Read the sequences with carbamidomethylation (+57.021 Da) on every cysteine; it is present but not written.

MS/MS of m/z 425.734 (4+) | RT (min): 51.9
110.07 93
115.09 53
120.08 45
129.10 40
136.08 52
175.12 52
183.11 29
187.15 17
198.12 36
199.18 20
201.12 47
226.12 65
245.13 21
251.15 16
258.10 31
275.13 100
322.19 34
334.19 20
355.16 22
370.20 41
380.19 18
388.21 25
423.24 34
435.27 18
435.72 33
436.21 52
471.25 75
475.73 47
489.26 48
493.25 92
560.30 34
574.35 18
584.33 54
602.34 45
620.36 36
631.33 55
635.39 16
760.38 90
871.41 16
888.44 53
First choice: HHLTIIPQEAHTFR
Reliability: 0.99
PTMs: none; Chemical formula: C77H118N24O20; Theoretical neutral mass: 1698.8954 Da; Backbone bonds with an ion: 12 of 13; Protein match: Multiple drug resistance-associated protein-like transporter 1 (MLT1, Q5A762); Stretches of unproven order: none
Annotated peaks:
110.07 93 immonium H
115.09 53 ?
120.08 45 immonium F
129.10 40 ?
136.08 52 ?
175.12 52 y1
183.11 29 ?
187.15 17 ?
198.12 36 int PQ-CO
199.18 20 ?
201.12 47 ?
226.12 65 int PQ
245.13 21 b4++
251.15 16 int HL
258.10 31 ?
275.13 100 b2
322.19 34 y2
334.19 20 ?
355.16 22 int PQE
370.20 41 b3-H2O
380.19 18 ?
388.21 25 b3
423.24 34 y3
435.27 18 ?
435.72 33 y7-H2O++
436.21 52 y7-NH3++
471.25 75 b4-H2O
475.73 47 ?
489.26 48 b4
493.25 92 y8++
560.30 34 y4
574.35 18 a5
584.33 54 b5-H2O
602.34 45 b5
620.36 36 ?
631.33 55 y5
635.39 16 ?
760.38 90 y6
871.41 16 y7-NH3
888.44 53 y7

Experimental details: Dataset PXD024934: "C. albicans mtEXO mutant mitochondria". The sample material stems from Candida albicans. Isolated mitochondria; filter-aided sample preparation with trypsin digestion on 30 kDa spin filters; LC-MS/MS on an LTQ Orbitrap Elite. Sample conditions: material: isolated mitochondria; extract: FASP trypsin digest. Protease used: trypsin. Instrument used: LTQ Orbitrap Elite. Fragmentation used: HCD.